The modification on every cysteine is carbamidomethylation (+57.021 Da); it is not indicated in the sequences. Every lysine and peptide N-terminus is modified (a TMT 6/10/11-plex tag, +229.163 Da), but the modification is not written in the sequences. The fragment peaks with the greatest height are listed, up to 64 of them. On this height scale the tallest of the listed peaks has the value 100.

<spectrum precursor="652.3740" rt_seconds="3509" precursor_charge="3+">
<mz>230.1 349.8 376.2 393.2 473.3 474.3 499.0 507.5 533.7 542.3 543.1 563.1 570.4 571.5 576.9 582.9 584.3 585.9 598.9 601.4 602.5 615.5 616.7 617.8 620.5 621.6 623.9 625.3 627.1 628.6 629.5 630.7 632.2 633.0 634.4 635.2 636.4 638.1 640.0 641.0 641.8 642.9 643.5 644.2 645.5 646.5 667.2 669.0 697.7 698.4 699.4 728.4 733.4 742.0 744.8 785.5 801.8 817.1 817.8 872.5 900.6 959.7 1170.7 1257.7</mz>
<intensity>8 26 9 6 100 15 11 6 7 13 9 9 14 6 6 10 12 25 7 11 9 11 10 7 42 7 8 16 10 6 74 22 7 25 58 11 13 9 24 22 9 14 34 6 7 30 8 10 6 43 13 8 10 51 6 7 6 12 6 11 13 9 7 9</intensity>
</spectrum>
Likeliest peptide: RALPNNTSSSPQPK (0.99)
PTMs: only the fixed ones; Chemical formula: C78[13C]8H145N23[15N]2O26; Monoisotopic mass: 1954.1002 Da; Precursor error: +0.0 ppm; Share of listed intensity explained: 53%; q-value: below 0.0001; Taxon: Homo sapiens; Residues the ladder does not order: R1-L3, P4-T7
Explained peaks: y4²⁺ (349.8), y1 (376.2), y5²⁺ (393.2), y2 (473.3), y2 M+1 (474.3), b7²⁺ (499.0), b8²⁺ or a3 (542.3), b3 (570.4), b3 M+1 (571.5), b9-H2O²⁺ (576.9), y3-NH3 (584.3), b9²⁺ (585.9), y3 (601.4), b10-H2O²⁺ (620.5), b10²⁺ (629.5), prec-H2O³⁺ (646.5), b11-H2O²⁺ (669.0), y4 (698.4), y4 M+1 (699.4), b12²⁺ (742.0), y6 (872.5), y7 (959.7), b9 (1170.7), b10 (1257.7)

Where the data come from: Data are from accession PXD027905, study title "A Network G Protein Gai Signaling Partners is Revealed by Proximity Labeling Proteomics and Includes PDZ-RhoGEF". Source species: Homo sapiens. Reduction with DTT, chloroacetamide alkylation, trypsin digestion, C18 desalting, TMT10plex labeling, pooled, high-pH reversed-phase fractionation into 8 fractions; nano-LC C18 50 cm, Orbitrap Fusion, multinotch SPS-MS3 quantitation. The digest was prepared with trypsin. Acquisition: CID on Orbitrap Fusion. Fragment tolerance: 0.5 m/z.